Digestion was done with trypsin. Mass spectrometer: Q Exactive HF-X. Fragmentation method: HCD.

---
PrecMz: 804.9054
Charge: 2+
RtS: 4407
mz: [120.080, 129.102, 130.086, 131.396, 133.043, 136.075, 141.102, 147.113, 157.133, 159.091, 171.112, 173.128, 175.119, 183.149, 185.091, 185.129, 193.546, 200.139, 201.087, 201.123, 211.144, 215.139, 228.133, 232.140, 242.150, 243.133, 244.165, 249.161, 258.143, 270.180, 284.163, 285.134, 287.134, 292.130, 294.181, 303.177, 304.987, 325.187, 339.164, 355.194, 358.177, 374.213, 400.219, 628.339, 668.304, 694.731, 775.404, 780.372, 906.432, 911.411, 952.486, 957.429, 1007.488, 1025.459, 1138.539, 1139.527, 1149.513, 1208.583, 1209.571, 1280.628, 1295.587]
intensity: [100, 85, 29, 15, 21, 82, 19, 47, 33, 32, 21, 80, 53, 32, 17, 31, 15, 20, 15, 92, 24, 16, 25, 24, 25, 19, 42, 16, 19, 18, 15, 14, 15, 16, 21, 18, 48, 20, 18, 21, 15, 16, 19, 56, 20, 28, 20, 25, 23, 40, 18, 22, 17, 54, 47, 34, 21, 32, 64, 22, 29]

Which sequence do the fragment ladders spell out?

Neutral mass 1607.796 Da (precursor m/z 804.9054, 2+).

Series: y; read from: C-terminus; start: water plus a proton (19.018):
y1 175.119: +156.101 = R
y2 232.140: +57.021 = G
y3 303.177: +71.037 = A
y4 374.213: +71.036 = A
y ion 780.372: +406.159 = residues not identified by this step
y ion 911.411: +131.039 = M
y ion 1025.459: +114.048 = N
y ion 1138.539: +113.080 = L/I
y ion 1209.571: +71.032 = A
y ion 1280.628: +71.057 = A
Final y -> MH+: 328.18 = residues not identified by this step

b ladder, read from the N-terminal end, beginning with a proton (1.007):
b2 185.129: +184.122 = a mass that would fit A + L/I
b3 242.150: +57.021 = G
b5 400.219: +158.069 = a mass that would fit A + S, or G + T

Across the two ladders, b 242.150 to the complement of y 1280.628: 87.03 = S

Reading, N- to C-terminus: {184.122}GSAALNM{406.159}AAGR (unresolved stretches are given as masses). Leu and Ile weigh the same, so both are written L.

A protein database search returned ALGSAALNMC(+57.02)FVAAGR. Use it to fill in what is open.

Gap 184.122 -> AL (184.121)
Gap 406.159 -> C(+57.02)FV (406.167)
Whole peptide: calculated 1607.791 Da, measured 1607.796.

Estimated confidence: 0.99
Annotated peaks: 120.080 -> imm F, 133.043 -> imm C(cam), 157.133 -> a2, 175.119 -> y1, 185.129 -> b2, 232.140 -> y2, 242.150 -> b3, 258.143 -> internal LGS, 287.134 -> internal GSAA, 303.177 -> y3, 374.213 -> y4, 400.219 -> b5, 780.372 -> y7, 911.411 -> y8, 1025.459 -> y9, 1138.539 -> y10, 1209.571 -> y11, 1280.628 -> y12